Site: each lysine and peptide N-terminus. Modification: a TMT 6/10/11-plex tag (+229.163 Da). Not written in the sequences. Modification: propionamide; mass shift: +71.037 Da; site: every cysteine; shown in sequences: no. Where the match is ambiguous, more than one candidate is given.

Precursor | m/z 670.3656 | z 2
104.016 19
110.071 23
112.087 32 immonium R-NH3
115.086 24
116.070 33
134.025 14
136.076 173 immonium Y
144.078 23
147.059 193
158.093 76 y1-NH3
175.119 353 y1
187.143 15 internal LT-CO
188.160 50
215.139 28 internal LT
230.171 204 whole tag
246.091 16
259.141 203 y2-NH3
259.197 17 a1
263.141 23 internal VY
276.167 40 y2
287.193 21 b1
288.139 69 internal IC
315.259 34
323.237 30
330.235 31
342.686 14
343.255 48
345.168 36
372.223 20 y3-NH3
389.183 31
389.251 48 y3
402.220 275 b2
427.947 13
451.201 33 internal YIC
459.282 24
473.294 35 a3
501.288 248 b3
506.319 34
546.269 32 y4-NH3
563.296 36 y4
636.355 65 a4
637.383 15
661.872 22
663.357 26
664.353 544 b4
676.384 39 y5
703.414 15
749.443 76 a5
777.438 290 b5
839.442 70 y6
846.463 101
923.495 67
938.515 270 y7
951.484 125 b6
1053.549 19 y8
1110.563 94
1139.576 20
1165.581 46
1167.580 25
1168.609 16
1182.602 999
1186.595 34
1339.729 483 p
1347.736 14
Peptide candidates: {"GDVYICLTR": "99%"}
Modifications: only the fixed ones; Molecular formula: C56[13C]4H99N14[15N]O17S; Error: -0.2 ppm; Intensity explained: 64%; Backbone bonds with an ion: 8 of 8; Observed mass: 1338.717 Da; Order not shown by the fragments: none

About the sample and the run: Biological source: Mus musculus. The sample: material: brain myelin; mixed conditions: wild type and FA2H knockout at 6, 13 and 17 months. The proteins were cleaved with trypsin. The instrument in this experiment was LTQ Orbitrap Velos. Peaks come from MaxQuant's processed lists, in which most multiply charged fragments are given as 1+.